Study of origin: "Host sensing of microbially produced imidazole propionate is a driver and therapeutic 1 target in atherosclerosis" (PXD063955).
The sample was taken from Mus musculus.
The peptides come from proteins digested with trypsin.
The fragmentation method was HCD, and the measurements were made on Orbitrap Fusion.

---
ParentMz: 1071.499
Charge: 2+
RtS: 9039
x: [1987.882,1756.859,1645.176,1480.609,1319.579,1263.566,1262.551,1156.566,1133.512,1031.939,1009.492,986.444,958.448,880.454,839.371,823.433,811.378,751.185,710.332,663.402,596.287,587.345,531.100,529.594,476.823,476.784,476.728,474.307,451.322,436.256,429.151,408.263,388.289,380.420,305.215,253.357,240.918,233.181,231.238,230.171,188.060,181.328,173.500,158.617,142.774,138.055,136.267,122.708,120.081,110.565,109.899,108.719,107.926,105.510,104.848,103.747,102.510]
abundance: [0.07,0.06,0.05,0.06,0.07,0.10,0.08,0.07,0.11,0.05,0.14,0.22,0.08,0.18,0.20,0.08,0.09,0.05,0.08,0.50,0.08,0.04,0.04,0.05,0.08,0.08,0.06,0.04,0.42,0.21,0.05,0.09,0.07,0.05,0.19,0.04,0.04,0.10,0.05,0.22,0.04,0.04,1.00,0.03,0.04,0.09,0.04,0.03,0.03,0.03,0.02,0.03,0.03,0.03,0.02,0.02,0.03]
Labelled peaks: 451.322 -> y1 | 663.402 -> y3 | 823.433 -> y4 | 880.454 -> y5 | 1009.492 -> y6 | 1156.566 -> y7 | 436.256 -> b1 | 596.287 -> b2 | 710.332 -> b3 | 839.371 -> b4 | 986.444 -> b5 | 1133.512 -> b6 | 1262.551 -> b7 | 1319.579 -> b8 | 408.263 -> a1 | 811.378 -> a4 | 958.448 -> a5 | 120.081 -> Imm-F | 305.215 -> intact tag
Call: [+304.2071]-MC[+57.0215]NEFFEGC[+57.0215]PDK[+304.2071]
How sure: 99%
Mods: a TMTpro tag on the N-terminus, carbamidomethylation on C2, carbamidomethylation on C9 and a TMTpro tag on K12; Observed mass: 2140.983 Da; Termini: one end was not made by the enzyme